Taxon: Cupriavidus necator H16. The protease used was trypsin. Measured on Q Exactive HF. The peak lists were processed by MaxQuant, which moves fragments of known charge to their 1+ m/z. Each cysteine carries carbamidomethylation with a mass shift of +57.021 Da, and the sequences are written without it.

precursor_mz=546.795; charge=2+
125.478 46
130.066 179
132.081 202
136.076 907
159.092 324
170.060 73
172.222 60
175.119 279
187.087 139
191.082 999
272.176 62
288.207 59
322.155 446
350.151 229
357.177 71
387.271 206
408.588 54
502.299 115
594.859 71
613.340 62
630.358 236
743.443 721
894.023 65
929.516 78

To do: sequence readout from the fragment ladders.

The precursor at m/z 546.795 with charge 2+ has a neutral mass of 1091.575 Da.

y series (read from the C-terminus; start 19.018, water plus a proton):
y1 175.119: +156.101 = R
y2 288.207: +113.088 = L/I
y3 387.271: +99.064 = V
y4 502.299: +115.028 = D
y5 630.358: +128.059 = Q
y6 743.443: +113.085 = L/I
y7 929.516: +186.073 = W
From the last y ion to the intact peptide (MH+): 163.07 = Y

This spectrum was matched to YWLQDVLR, which has a computed mass of 1091.576 Da. These steps cannot tell L from I.

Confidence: 99%
Assignments: 175.119 [y1], 288.207 [y2], 387.271 [y3], 502.299 [y4], 630.358 [y5], 743.443 [y6], 929.516 [y7], 350.151 [b2], 322.155 [a2], 357.177 [internal LQD], 136.076 [imm. Y], 159.092 [imm. W]